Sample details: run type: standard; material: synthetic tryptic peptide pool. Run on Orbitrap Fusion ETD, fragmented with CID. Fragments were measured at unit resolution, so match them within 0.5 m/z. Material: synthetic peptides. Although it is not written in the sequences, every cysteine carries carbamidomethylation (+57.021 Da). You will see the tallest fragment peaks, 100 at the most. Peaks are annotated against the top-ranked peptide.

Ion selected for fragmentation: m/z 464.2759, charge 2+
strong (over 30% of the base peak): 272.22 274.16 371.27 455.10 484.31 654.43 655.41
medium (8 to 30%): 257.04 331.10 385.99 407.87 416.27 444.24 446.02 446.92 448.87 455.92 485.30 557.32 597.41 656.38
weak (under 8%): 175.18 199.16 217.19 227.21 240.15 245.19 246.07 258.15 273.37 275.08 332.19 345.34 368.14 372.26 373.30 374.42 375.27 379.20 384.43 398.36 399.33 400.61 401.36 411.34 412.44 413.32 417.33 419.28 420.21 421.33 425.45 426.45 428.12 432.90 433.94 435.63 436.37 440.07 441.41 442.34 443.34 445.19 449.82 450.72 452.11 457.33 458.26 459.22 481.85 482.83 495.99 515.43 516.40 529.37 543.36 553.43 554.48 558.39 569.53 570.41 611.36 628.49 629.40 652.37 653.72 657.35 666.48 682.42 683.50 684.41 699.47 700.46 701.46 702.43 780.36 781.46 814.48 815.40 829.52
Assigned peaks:
| m/z | ion |
|---|---|
| 272.22 | y2 |
| 371.27 | y3 |
| 484.31 | y4 |
| 597.41 | y5 |
| 654.43 | y6 |
| 814.48 | y7 |
| 407.87 | y7^2 |
| 274.16 | b2 |
| 331.10 | b3 |
| 444.24 | b4 |
| 557.32 | b5 |
| 246.07 | a2 |
| 416.27 | a4 |
| 455.10 | prec-18^2 |
| 372.26 | y3 iso1 |
| 445.19 | b4 iso1 |
| 485.30 | y4 iso1 |
| 558.39 | b5 iso1 |
| 655.41 | y6 iso1 |
| 815.40 | y7 iso1 |
Peptide matches:
#1 LCGLLVPR [99%]
Modified residues: only the fixed ones
Chemical formula: C41H74N12O10S
Theoretical neutral mass: 926.5372 Da
Precursor error: +0.1 ppm
Share of listed intensity explained: 58%
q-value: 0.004
Neutral mass: 926.537 Da
Order not fixed by the main ion series: P7-R8